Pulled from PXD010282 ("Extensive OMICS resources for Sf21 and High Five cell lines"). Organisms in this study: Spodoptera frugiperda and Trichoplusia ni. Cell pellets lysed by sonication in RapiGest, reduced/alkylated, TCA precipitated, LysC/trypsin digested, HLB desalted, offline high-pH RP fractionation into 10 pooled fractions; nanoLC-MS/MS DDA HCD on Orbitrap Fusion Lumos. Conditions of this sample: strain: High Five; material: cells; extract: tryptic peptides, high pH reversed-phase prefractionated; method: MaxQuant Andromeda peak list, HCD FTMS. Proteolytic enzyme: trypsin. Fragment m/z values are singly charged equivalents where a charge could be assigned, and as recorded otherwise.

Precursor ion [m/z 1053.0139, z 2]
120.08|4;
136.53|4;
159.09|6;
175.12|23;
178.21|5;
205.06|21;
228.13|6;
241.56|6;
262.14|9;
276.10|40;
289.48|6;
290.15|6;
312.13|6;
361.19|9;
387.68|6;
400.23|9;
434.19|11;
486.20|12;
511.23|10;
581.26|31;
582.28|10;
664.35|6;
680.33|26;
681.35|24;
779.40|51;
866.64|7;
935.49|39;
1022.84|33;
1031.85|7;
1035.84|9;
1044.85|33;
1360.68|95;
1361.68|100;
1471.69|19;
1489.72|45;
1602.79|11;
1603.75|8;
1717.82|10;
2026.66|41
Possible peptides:
1. GM(ox)ALNLEPDNVGVVVFGN(deam)DK - 98%
Mass error: -0.7 ppm | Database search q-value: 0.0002 | Neutral mass: 2104.013 Da | Residues the ladder does not order: G1-M2, L4-N5, P8-V11, G12-V13, G17-N18, D19-K20
Peak assignments: 1361.68: y13+ isotope, 1360.68: y13+, 779.40: y7+, 1489.72: y14+, 276.10: b3+, 935.49: y9+, 581.26: y5+, 680.33: y6+, 205.06: b2+, 1471.69: y14-H2O+, 486.20: b5-NH3+, 434.19: y4+, 1602.79: y15+, 262.14: y2+, 228.13: LN internal, 120.08: immonium F